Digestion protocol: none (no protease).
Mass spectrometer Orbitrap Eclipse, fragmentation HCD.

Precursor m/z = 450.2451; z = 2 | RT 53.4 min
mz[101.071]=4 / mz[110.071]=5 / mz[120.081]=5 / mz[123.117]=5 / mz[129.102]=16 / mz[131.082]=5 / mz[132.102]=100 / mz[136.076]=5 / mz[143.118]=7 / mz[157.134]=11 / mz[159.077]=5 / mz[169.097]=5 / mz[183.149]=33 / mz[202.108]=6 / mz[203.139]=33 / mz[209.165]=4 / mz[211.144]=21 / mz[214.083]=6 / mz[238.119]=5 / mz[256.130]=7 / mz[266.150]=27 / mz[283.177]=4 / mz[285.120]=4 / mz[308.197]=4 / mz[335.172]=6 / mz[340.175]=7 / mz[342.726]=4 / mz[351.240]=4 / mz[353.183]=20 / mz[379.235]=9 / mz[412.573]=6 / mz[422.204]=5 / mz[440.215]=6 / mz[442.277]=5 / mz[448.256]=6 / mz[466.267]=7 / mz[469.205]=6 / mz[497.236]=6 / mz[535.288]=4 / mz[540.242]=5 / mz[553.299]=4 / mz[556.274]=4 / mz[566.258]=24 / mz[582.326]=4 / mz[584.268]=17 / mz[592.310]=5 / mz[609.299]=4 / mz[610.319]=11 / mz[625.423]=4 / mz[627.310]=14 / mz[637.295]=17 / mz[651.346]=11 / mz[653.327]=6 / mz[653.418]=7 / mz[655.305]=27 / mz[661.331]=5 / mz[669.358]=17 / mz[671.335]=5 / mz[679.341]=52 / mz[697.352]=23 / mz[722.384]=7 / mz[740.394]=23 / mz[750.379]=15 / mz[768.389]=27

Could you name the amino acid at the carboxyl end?
Leucine or isoleucine (L/I)

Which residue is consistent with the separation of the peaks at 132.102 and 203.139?
Delta = 71.037; match: alanine (A) (residue mass 71.037).

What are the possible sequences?
LPPASSGSAL
How sure: 98%

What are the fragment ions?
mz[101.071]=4 [unassigned] / mz[110.071]=5 [unassigned] / mz[120.081]=5 [unassigned] / mz[123.117]=5 [unassigned] / mz[129.102]=16 [unassigned] / mz[131.082]=5 [int(AS-CO)] / mz[132.102]=100 [y1] / mz[136.076]=5 [unassigned] / mz[143.118]=7 [unassigned] / mz[157.134]=11 [unassigned] / mz[159.077]=5 [int(AS)] / mz[169.097]=5 [int(PA)] / mz[183.149]=33 [a2] / mz[202.108]=6 [unassigned] / mz[203.139]=33 [y2] / mz[209.165]=4 [unassigned] / mz[211.144]=21 [b2] / mz[214.083]=6 [unassigned] / mz[238.119]=5 [int(PAS-H2O)] / mz[256.130]=7 [int(PAS)] / mz[266.150]=27 [int(PPA)] / mz[283.177]=4 [unassigned] / mz[285.120]=4 [unassigned] / mz[308.197]=4 [b3] / mz[335.172]=6 [unassigned] / mz[340.175]=7 [unassigned] / mz[342.726]=4 [unassigned] / mz[351.240]=4 [a4] / mz[353.183]=20 [int(PPAS)] / mz[379.235]=9 [b4] / mz[412.573]=6 [unassigned] / mz[422.204]=5 [unassigned] / mz[440.215]=6 [int(PPASS)] / mz[442.277]=5 [unassigned] / mz[448.256]=6 [b5-H2O] / mz[466.267]=7 [b5] / mz[469.205]=6 [unassigned] / mz[497.236]=6 [int(PPASSG)] / mz[535.288]=4 [b6-H2O] / mz[540.242]=5 [unassigned] / mz[553.299]=4 [b6] / mz[556.274]=4 [unassigned] / mz[566.258]=24 [unassigned] / mz[582.326]=4 [a7] / mz[584.268]=17 [unassigned] / mz[592.310]=5 [b7-H2O] / mz[609.299]=4 [unassigned] / mz[610.319]=11 [b7] / mz[625.423]=4 [unassigned] / mz[627.310]=14 [unassigned] / mz[637.295]=17 [unassigned] / mz[651.346]=11 [unassigned] / mz[653.327]=6 [unassigned] / mz[653.418]=7 [unassigned] / mz[655.305]=27 [unassigned] / mz[661.331]=5 [unassigned] / mz[669.358]=17 [a8] / mz[671.335]=5 [y8-H2O] / mz[679.341]=52 [b8-H2O] / mz[697.352]=23 [b8] / mz[722.384]=7 [unassigned] / mz[740.394]=23 [a9] / mz[750.379]=15 [b9-H2O] / mz[768.389]=27 [b9]

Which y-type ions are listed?
y1 and y2.

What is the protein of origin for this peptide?
Cullin-associated NEDD8-dissociated protein 1 (CAND1, Q86VP6), residues 117 to 126.